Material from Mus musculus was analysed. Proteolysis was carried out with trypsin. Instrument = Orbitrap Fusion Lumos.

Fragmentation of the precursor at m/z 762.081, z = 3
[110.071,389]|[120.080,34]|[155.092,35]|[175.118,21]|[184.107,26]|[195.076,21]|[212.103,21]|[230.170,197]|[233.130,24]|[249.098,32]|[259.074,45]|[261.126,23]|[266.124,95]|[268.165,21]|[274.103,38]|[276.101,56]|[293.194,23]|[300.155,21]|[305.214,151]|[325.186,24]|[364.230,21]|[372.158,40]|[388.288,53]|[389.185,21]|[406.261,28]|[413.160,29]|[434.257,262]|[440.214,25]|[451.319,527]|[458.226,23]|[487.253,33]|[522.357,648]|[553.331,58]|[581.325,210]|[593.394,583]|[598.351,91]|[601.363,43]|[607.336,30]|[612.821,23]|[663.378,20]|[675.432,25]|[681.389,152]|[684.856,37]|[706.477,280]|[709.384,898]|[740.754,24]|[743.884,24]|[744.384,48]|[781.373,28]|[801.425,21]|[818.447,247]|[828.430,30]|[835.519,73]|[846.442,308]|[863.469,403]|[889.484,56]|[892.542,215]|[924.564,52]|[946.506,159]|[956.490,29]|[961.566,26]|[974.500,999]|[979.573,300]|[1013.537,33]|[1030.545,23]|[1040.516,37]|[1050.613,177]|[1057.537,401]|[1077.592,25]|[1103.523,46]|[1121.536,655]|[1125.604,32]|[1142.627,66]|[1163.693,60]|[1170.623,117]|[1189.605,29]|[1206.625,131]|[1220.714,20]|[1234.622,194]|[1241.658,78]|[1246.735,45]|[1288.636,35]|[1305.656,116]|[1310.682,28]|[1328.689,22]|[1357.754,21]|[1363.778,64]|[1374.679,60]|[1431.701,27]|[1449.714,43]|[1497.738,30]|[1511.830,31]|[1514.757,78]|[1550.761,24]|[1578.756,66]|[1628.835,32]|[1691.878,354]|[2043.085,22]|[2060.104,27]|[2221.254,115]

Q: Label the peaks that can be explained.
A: 110.071 is imm. H, 120.080 is imm. F, 233.130 is M[Oxidation]L-CO internal, 261.126 is M[Oxidation]L internal, 266.124 is QH internal, 274.103 is SGE internal, 276.101 is QM[Oxidation] internal, 300.155 is GEL internal, 305.214 is tag ion, 389.185 is QM[Oxidation]L internal, 406.261 is a1, 413.160 is HQM[Oxidation] internal, 434.257 is b1, 451.319 is y1, 522.357 is y2, 553.331 is a2, 581.325 is b2, 593.394 is y3, 681.389 is a3, 706.477 is y4, 709.384 is b3, 781.373 is b11-NH3^2, 818.447 is a4, 828.430 is b4-H2O, 835.519 is y5, 846.442 is b4, 892.542 is y6, 946.506 is a5, 956.490 is b5-H2O, 961.566 is y7-H2O, 974.500 is b5, 979.573 is y7, 1050.613 is y8, 1057.537 is b6-CH4SO, 1103.523 is b6-H2O, 1121.536 is b6, 1163.693 is y9, 1170.623 is b7-CH4SO, 1206.625 is a7, 1234.622 is b7, 1241.658 is b8-CH4SO, 1246.735 is y10-CH4SO, 1288.636 is b8-NH3, 1305.656 is b8, 1328.689 is b9-CH4SO, 1374.679 is b9-H2O, 1431.701 is b10-H2O, 1449.714 is b10, 1514.757 is b11-CH4SO, 1550.761 is a11, 1578.756 is b11

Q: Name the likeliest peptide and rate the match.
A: [TMTpro]-EFQHQM[Oxidation]LASGELAAK[TMTpro], probability 99%